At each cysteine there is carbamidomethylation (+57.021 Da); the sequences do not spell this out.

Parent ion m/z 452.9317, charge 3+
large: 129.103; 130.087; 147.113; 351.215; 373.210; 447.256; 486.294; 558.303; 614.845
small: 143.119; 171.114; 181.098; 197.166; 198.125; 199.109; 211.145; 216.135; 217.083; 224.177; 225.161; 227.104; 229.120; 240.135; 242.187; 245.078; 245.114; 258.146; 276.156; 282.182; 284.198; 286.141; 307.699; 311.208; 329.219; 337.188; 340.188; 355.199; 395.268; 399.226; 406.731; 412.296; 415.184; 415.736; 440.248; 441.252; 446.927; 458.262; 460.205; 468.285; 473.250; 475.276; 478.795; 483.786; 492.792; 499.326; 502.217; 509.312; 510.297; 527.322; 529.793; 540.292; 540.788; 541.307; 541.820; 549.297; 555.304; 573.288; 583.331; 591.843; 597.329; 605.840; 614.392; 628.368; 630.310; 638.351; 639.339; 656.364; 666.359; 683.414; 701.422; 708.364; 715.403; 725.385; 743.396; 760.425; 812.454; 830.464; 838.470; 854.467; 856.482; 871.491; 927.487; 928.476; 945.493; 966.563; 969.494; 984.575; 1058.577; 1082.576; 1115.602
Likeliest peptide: KLGLDESKLPEK
Confidence: confident
Lower-ranked matches: none
Precursor mass error: +5.3 ppm
Matched intensity: 88%
Bonds covered: 11 of 11
Protein match: Probable methyltransferase-like protein 25 (METTL25, Q8N6Q8)
Precursor neutral mass: 1355.773 Da
Peak labels: y1-H2O (129.103) | y1-NH3 (130.087) | internal LG-CO (143.119) | y1 (147.113) | internal LG (171.114) | internal SK-H2O (198.125) | internal PE-CO (199.109) | internal LP (211.145) | internal SK (216.135) | internal ES (217.083) | b2-H2O (224.177) | b2-NH3 (225.161) | internal PE (227.104) | internal LD (229.120) | b2 (242.187) | internal DE (245.078) | y2-H2O (258.146) | y2 (276.156) | b3-NH3 (282.182) | internal LGL (284.198) | internal GLD (286.141) | y5^2 (307.699) | internal SKL-H2O (311.208) | internal SKL (329.219) | internal LPE (340.188) | y6^2 (351.215) | y3-H2O (355.199) | y3 (373.210) | b4-NH3 (395.268) | internal LGLD (399.226) | y7-H2O^2 (406.731) | b4 (412.296) | internal GLDE (415.184) | y7^2 (415.736) | prec-H2O^3 (446.927) | prec-NH3^3 (447.256) | internal ESKL (458.262) | internal DESK (460.205) | y4-H2O (468.285) | y8^2 (473.250) | b9-H2O^2 (483.786) | y4 (486.294) | b9^2 (492.792) | a5 (499.326) | b5-H2O (509.312) | b5-NH3 (510.297) | b5 (527.322) | y9^2 (529.793) | y10-H2O^2 (549.297) | y10^2 (558.303) | b11-NH3^2 (597.329) | b11^2 (605.840) | y5 (614.392) | y11^2 (614.845) | a6 (628.368) | b6-H2O (638.351) | b6-NH3 (639.339) | b6 (656.364) | y6-H2O (683.414) | y6 (701.422) | a7 (715.403) | b7-H2O (725.385) | b7 (743.396) | y7-H2O (812.454) | y7 (830.464) | b8-NH3 (854.467) | b8 (871.491) | y8-H2O (927.487) | y8 (945.493) | b9-H2O (966.563) | b9 (984.575) | y9 (1058.577) | y10 (1115.602)

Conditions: Sample from Homo sapiens. Digestion enzyme: trypsin. Method used for fragmentation: HCD.